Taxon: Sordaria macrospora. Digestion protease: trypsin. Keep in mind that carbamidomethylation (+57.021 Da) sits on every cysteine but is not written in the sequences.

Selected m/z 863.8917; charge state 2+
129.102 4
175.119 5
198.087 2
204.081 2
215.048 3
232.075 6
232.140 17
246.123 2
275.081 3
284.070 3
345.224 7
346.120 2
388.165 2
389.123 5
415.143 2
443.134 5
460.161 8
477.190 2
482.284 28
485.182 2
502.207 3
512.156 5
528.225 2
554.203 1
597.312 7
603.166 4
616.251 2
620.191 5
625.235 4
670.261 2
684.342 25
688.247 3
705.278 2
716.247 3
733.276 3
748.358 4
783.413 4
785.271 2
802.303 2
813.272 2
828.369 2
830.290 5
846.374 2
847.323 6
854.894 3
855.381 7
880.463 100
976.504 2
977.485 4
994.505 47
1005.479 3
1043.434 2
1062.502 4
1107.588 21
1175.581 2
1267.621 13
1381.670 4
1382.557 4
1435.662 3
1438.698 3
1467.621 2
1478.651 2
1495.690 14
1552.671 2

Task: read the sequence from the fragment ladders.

The uncharged mass of the precursor at m/z 863.8917 (2+) is 1725.769 Da.

In the y series, reading runs from the C-terminus and begins at water plus a proton (19.018):
y1 175.119: +156.101 = R
y2 232.140: +57.021 = G
y3 345.224: +113.084 = L/I
y4 482.284: +137.060 = H
y5 597.312: +115.028 = D
y6 684.342: +87.030 = S
y7 783.413: +99.071 = V
y8 880.463: +97.050 = P
y9 994.505: +114.042 = N
y10 1107.588: +113.083 = L/I
y11 1267.621: +160.033 = C(+57.02)
y12 1381.670: +114.049 = N
y13 1438.698: +57.028 = G
Spacing between the final y ion and MH+: 288.08 = a gap that fits C(+57.02) + Q (order open)

b series, read from the N-terminus, beginning at a proton (1.007):
b2 232.075: +231.068 = a gap that fits A + C(+57.02) (order open)
b ion 346.120: +114.045 = a gap consistent with N, or G + G
b ion 460.161: +114.041 = N
b ion 620.191: +160.030 = C(+57.02)
b ion 733.276: +113.085 = L/I
b ion 847.323: +114.047 = N
b ion 1043.434: +196.111 = a gap that fits P + V (order open)
b ion 1382.557: +339.123 = an unassigned stretch
b ion 1552.671: +170.114 = a gap that fits A + V, or G + L/I (order open)
From the last b ion to the whole peptide (MH+, less water): 156.09 = R

From b 232.075, y 1438.698 and the neutral mass: 57.01 = G

From these steps alone: (231.068 Da)GGNCLNPVSDHLGR. L = Leu or Ile.

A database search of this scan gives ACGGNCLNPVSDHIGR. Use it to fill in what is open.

231.068: AC(cam), 231.068 by calculation
Calculated mass 1725.768 Da; observed 1725.769 Da.

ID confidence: 99%
Peak labels:
mz,ion
175.119,y(1) +R
232.140,y(2) +G
345.224,y(3) +I
482.284,y(4) +H
597.312,y(5) +D
684.342,y(6) +S
783.413,y(7) +V
880.463,y(8) +P
994.505,y(9) +N
1107.588,y(10) +L
1267.621,y(11) +C
1381.670,y(12) +N
1438.698,y(13) +G
748.358,y(14)²⁺ +G
828.369,y(15)²⁺ +C
232.075,b(2) +AC
346.120,b(4) +GG
460.161,b(5) +N
620.191,b(6) +C
733.276,b(7) +L
847.323,b(8) +N
1043.434,b(10) +PV
1382.557,b(13) +SDH
1552.671,b(15) +IG
976.504,y(9)-H2O
977.485,y(9)-NH3
443.134,b(5)-NH3
603.166,b(6)-NH3
716.247,b(7)-NH3
830.290,b(8)-NH3
204.081,a(2)
705.278,a(7)
854.894,precursor-H2O²⁺
855.381,precursor-NH3²⁺
275.081,internal NC
388.165,internal NCL
389.123,internal CGGN
502.207,internal NCLN